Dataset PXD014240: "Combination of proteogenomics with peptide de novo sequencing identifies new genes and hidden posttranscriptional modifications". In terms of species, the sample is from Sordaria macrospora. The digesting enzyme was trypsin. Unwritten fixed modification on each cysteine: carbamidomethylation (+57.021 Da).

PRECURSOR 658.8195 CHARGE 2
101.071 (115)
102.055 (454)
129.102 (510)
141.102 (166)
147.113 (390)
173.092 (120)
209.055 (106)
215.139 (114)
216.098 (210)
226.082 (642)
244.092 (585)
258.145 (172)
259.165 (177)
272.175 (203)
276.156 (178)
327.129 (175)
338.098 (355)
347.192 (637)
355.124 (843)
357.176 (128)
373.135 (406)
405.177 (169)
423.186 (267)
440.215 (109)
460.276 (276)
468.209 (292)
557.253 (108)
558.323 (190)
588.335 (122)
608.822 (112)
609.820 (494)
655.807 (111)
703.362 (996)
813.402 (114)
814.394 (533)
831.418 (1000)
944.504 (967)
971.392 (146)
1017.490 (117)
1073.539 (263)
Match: ENELQDQIAEK - very strong
Elemental formula: C54H89N15O23
Error: -0.9 ppm
Bond coverage: 9 of 10
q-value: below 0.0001
Protein's organism: Sordaria macrospora
Precursor neutral mass: 1315.624 Da
Stretches of unproven order: E1-N2
Interpreted peaks: imm Q at 101.071, a1 at 102.055, y1-H2O at 129.102, y1 at 147.113, a2 at 216.098, b2-H2O at 226.082, b2 at 244.092, y2-H2O at 258.145, y2 at 276.156, y3 at 347.192, b3-H2O at 355.124, int(NEL) at 357.176, b3 at 373.135, y4 at 460.276, b4-H2O at 468.209, y5 at 588.335, y6 at 703.362, y7-H2O at 813.402, y7-NH3 at 814.394, y7 at 831.418, y8 at 944.504, y9 at 1073.539